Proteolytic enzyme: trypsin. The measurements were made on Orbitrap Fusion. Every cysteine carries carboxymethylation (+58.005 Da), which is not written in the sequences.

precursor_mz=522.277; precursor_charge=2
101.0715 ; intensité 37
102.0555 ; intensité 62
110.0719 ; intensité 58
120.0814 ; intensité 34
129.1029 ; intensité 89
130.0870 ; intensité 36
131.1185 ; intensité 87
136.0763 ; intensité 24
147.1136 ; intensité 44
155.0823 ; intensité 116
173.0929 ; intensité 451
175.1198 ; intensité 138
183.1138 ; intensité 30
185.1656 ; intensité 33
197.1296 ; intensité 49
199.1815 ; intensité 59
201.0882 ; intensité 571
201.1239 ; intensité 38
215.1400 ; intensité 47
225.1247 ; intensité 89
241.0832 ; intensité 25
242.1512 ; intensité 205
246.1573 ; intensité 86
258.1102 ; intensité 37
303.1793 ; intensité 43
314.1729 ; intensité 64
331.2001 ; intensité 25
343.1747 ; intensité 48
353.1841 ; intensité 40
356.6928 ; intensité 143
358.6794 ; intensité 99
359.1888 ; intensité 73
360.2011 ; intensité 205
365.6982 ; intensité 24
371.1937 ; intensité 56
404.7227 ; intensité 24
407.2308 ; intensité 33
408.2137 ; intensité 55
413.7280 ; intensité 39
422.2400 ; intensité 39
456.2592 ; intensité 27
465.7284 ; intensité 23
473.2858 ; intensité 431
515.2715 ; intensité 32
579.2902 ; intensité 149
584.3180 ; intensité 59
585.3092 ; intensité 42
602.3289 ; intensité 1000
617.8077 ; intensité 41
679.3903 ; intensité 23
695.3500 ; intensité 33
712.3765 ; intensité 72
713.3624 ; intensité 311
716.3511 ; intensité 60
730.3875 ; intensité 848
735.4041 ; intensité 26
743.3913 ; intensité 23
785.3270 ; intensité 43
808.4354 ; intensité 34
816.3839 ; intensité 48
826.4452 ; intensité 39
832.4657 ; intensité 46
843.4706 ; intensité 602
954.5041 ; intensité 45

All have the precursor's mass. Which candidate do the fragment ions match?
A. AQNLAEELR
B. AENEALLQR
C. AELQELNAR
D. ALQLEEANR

C, that is, AELQELNAR. Matched b and y ions per candidate: 1 for A, 5 for B, 11 for C and 2 for D.

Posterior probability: 99%
Explained peaks: 101.0715 immonium Q; 102.0555 immonium E; 173.0929 a2; 175.1198 y1; 201.0882 b2; 242.1512 int. LQ; 246.1573 y2; 258.1102 int. QE; 314.1729 b3; 343.1747 y3-NH3; 353.1841 int. ELQ-H2O; 356.6928 y6-H2O(2+); 360.2011 y3; 365.6982 y6(2+); 371.1937 int. ELQ; 413.7280 y7-NH3(2+); 422.2400 y7(2+); 456.2592 y4-NH3; 473.2858 y4; 584.3180 y5-H2O; 602.3289 y5; 712.3765 y6-H2O; 713.3624 y6-NH3; 730.3875 y6; 826.4452 y7-NH3; 843.4706 y7; 954.5041 y8-H2O